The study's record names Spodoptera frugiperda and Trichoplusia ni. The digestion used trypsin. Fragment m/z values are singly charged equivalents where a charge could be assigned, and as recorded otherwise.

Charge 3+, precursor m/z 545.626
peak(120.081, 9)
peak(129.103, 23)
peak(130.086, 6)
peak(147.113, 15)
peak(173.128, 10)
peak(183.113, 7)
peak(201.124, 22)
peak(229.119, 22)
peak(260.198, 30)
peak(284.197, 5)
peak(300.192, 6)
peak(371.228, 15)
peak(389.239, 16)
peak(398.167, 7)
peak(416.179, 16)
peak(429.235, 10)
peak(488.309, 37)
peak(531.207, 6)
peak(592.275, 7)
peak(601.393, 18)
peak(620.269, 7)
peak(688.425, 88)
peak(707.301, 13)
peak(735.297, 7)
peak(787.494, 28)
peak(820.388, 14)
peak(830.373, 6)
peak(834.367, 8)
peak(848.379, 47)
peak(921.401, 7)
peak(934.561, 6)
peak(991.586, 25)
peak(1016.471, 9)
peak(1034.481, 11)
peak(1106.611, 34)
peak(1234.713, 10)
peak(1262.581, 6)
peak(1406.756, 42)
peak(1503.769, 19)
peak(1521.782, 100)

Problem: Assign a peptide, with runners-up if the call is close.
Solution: IDGDKDGFVSLVELK
Estimated confidence: almost certain

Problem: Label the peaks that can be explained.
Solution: 147.113: y1; 260.198: y2; 389.239: y3; 488.309: y4; 601.393: y5; 688.425: y6; 787.494: y7; 934.561: y8; 991.586: y9; 1106.611: y10; 1234.713: y11; 1406.756: y13; 1521.782: y14; 229.119: b2; 848.379: b8; 1034.481: b10; 129.103: y1-H2O; 130.086: y1-NH3; 371.228: y3-H2O; 1503.769: y14-H2O; 830.373: b8-H2O; 416.179: b8-NH3²⁺; 1016.471: b10-H2O; 201.124: a2; 820.388: a8; 300.192: internal VSL; 429.235: internal SLVE; 120.081: imm F